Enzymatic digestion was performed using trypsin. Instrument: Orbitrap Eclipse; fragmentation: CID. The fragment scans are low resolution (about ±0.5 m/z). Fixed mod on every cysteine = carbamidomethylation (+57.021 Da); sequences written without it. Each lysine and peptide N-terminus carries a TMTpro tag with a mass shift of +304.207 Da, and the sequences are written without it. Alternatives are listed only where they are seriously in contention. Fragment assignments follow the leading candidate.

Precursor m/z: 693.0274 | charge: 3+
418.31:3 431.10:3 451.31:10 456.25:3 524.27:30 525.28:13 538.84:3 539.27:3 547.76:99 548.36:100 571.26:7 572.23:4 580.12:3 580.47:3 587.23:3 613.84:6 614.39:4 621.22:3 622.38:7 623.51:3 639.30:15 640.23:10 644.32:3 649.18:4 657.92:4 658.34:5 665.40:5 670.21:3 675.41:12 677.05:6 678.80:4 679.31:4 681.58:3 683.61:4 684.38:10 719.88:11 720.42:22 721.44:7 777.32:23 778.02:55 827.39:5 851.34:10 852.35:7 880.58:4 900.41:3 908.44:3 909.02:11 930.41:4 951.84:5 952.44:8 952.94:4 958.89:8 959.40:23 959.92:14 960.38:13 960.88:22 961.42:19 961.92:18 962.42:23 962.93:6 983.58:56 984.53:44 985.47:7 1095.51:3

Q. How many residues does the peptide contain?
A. It contains 15 residues.

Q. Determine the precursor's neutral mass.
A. From (m/z − 1.00728) × 3 we get 2076.060 Da.

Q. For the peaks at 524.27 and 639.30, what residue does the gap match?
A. Gap: 115.03 | Match: aspartate (D) | Residue mass: 115.03

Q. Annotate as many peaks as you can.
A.
524.27 → y4
639.30 → y5 +D
851.34 → y7 +PD
547.76 → y9++ +SR
678.80 → y11++ +FD
622.38 → b3 +GFL
983.58 → b6 +VFD
613.84 → b8++ +SR
777.32 → b11++ +PDD
908.44 → b13++ +VY
952.44 → b14++ +S
525.28 → y4 isotope
623.51 → b3 isotope
852.35 → y7 isotope
984.53 → b6 isotope

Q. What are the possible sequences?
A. GFLVFDSRPDDVYSR (99%)